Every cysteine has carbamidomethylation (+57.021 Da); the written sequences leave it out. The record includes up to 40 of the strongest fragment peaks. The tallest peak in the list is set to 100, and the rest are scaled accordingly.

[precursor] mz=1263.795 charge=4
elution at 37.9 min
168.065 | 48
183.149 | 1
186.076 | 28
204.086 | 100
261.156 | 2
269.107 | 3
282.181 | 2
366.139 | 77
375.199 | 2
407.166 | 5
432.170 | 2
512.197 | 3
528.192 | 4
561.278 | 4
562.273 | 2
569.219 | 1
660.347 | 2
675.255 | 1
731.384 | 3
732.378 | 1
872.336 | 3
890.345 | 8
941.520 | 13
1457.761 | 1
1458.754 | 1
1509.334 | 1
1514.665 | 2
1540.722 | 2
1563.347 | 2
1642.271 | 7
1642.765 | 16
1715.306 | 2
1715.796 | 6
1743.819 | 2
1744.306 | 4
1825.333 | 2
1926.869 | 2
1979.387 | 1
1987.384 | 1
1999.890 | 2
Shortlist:
* MHYDQSQPPYYN[Glycan:HexNAc5Hex5Fuc1]VTAMNVPIAVWNGGK - very likely, 90%
Mods: an N-glycan of composition HexNAc5Hex5Fuc1 on N12
Bond coverage: 11 of 26
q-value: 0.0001
Order not shown by the fragments: M1-H2, D4-Q5, S6-Q7, P8-V13, T14-V18, P19-I20, G25-K27
Ion assignments:
168.065 | 48 oxonium HexNAc-2H2O
183.149 | 1 ?
186.076 | 28 oxonium HexNAc-H2O
204.086 | 100 oxonium HexNAc
261.156 | 2 y3+
269.107 | 3 b2+
282.181 | 2 internal PIA
366.139 | 77 oxonium HexHexNAc
375.199 | 2 y4+
407.166 | 5 ?
432.170 | 2 b3+
512.197 | 3 oxonium HexHexNAcFuc
528.192 | 4 oxonium Hex2HexNAc
561.278 | 4 y5+
562.273 | 2 ?
569.219 | 1 ?
660.347 | 2 y6+
675.255 | 1 b5+
731.384 | 3 y7+
732.378 | 1 ?
872.336 | 3 b7-H2O+
890.345 | 8 b7+
941.520 | 13 y9+
1457.761 | 1 y14+
1458.754 | 1 y14+ isotope
1509.334 | 1 ?
1514.665 | 2 ?
1540.722 | 2 Y0++
1563.347 | 2 ?
1642.271 | 7 Y1++
1642.765 | 16 Y1++ isotope
1715.306 | 2 Y1+Fuc++
1715.796 | 6 Y1+Fuc++ isotope
1743.819 | 2 ?
1744.306 | 4 ?
1825.333 | 2 ?
1926.869 | 2 ?
1979.387 | 1 ?
1987.384 | 1 ?
1999.890 | 2 ?

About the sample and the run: Proteins digested either in solution (ISD) or by protein aggregation capture (PAC); optional plasma pretreatments coded SMSC and RPR; LC-MS/MS proteomics. Cleavage enzyme: trypsin. The experiment used HCD for fragmentation.